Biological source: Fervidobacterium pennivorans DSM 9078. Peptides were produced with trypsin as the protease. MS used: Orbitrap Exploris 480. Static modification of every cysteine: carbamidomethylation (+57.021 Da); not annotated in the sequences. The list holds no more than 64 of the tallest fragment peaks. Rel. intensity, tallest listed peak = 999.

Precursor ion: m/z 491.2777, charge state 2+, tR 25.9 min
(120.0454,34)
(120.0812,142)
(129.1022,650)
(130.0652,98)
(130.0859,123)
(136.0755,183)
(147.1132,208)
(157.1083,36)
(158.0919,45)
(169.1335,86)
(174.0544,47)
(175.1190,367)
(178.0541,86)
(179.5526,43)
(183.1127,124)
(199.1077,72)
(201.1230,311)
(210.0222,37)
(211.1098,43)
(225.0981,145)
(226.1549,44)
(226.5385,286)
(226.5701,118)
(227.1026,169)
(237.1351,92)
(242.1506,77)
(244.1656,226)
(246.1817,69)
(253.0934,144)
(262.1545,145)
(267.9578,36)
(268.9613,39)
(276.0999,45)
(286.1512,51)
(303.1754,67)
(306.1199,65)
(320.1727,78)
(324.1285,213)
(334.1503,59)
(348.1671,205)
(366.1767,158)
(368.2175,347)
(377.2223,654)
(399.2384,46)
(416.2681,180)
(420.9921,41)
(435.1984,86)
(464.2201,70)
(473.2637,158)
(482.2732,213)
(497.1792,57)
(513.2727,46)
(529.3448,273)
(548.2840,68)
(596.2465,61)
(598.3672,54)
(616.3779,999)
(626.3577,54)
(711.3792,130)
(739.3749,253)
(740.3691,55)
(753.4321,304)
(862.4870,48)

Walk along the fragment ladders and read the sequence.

Converting the precursor at m/z 491.2777 (2+) to neutral mass gives 980.541 Da.

With water plus a proton (19.018) as the starting point, the y ladder from the C-terminus reads:
y1 175.1190: +156.1012 = R
y2 303.1754: +128.0564 = Q
y4 529.3448: +226.1694 = tentatively L/I + L/I
y5 616.3779: +87.0331 = S
y6 753.4321: +137.0542 = H
Beyond the last y ion, up to the whole peptide (MH+): 228.12 = a gap that could be D + L/I, or E + V

Together the steps give [gap 228.12]HS[gap 226.1694]QR, with each open stretch written as its mass.

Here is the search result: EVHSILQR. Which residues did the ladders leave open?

The gap of 228.12 is EV, calculated 228.111.
The gap of 226.1694 is IL, calculated 226.168.
The whole peptide comes to 980.540 Da, against 980.541 measured.

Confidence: 99%
Fragment annotation: y1 175.12; y2 303.18; y4 529.34; y5 616.38; y6 753.43; y6^2+ 377.22; b3 366.18; y1-18 157.11; y1-17 158.09; y2-17 286.15; y3-17 399.24; y5-18 598.37; y6-18^2+ 368.22; b2-18 211.11; b3-18 348.17; b4-18 435.20; b5-18 548.28; a2 201.12; precursor-18^2+ 482.27; internal-HS 225.10; internal-VH 237.14; internal-LQ 242.15